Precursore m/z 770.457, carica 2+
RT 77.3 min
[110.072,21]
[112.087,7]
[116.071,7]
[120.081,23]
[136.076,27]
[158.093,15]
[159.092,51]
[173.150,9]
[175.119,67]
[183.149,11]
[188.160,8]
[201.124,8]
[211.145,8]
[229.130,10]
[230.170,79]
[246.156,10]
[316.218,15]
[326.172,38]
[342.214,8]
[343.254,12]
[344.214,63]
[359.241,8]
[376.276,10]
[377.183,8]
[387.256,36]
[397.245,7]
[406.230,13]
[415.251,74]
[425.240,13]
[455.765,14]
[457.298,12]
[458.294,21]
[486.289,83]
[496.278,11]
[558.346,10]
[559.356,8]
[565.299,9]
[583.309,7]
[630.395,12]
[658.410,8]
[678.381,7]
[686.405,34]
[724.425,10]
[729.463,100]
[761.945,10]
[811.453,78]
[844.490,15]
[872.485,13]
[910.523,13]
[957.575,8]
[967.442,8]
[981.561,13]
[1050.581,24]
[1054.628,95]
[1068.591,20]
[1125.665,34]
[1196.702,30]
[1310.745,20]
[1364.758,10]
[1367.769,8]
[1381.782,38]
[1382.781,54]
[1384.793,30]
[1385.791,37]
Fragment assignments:
  175.119 y1
  246.156 y2
  359.241 y3
  559.356 y5
  630.395 y6
  729.463 y7
  844.490 y8
  957.575 y9
  1054.628 y10
  1125.665 y11
  1196.702 y12
  344.214 b1
  415.251 b2
  486.289 b3
  811.453 b6
  910.523 b7
  981.561 b8
  1068.591 b9
  158.093 y1-NH3
  229.130 y2-NH3
  342.214 y3-NH3
  397.245 b2-H2O
  1050.581 b9-H2O
  316.218 a1
  387.256 a2
  458.294 a3
  761.945 precursor-NH3^2
  183.149 internal PL-CO
  201.124 internal SI
  211.145 internal PL
  326.172 internal PLD
  425.240 internal PLDV
  496.278 internal PLDVA
  583.309 internal PLDVAS
  112.087 imm. R-NH3
  230.170 intact tag
Peptide: [TMT6plex]-NAAPLDVASILAR
Est. probability: 0.99
Chemical formula: C65[13C]4H119N18[15N]O20
Intensity explained: 68%
Backbone bonds with an ion: 12 of 12
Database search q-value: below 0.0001

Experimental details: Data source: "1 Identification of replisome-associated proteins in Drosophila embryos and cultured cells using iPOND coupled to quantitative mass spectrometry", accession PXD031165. The sample was taken from Drosophila melanogaster. The sample: extract: iPOND streptavidin pull-down of EdU-labelled nascent chromatin; multiplexed conditions: EdU pulse and thymidine chase replicates. Protease for the digest: trypsin. Fragmentation technique: HCD.